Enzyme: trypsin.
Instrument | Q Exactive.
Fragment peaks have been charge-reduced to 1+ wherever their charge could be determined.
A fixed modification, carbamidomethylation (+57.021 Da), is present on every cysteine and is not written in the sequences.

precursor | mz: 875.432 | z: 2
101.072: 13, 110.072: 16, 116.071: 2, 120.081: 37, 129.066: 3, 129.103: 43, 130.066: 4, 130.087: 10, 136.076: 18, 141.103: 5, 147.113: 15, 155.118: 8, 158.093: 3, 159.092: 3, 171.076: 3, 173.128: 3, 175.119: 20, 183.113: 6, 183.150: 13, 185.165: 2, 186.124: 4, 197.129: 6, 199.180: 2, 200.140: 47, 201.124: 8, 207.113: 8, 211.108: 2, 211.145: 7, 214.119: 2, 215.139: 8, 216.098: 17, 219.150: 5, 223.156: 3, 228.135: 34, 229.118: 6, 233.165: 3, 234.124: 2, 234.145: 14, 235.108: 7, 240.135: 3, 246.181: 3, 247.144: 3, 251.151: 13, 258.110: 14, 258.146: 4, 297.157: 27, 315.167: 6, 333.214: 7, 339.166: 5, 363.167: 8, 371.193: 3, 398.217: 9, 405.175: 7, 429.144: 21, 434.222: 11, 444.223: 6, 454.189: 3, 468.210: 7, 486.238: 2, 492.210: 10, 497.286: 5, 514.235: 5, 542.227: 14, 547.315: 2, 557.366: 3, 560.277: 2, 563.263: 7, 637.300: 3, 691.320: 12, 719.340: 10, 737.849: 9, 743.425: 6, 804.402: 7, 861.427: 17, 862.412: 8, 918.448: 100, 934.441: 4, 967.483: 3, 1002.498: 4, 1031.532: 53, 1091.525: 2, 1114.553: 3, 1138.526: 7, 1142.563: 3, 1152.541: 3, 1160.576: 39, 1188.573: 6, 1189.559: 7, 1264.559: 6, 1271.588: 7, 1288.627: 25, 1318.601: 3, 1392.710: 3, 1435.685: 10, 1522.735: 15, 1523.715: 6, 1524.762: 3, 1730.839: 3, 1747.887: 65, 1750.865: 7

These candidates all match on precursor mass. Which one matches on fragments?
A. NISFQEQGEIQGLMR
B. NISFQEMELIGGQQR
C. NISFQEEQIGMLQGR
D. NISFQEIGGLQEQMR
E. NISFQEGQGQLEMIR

D, NISFQEIGGLQEQMR.

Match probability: 0.99
Ion assignments: 101.072 immonium Q, 120.081 immonium F, 158.093 y1-NH3, 173.128 internal-IS-CO, 175.119 y1, 183.113 internal-IS-H2O, 200.140 a2, 201.124 internal-IS, 207.113 internal-SF-CO, 211.108 b2-NH3, 228.135 b2, 235.108 internal-SF, 258.110 internal-QE, 297.157 b3-H2O, 315.167 b3, 363.167 internal-SFQ, 371.193 internal-QEI, 405.175 internal-FQE, 434.222 y3, 444.223 b4-H2O, 492.210 internal-SFQE, 563.263 y4, 691.320 y5, 719.340 b6, 804.402 y6, 861.427 y7, 918.448 y8, 1031.532 y9, 1142.563 y10-H2O, 1160.576 y10, 1288.627 y11, 1522.735 y13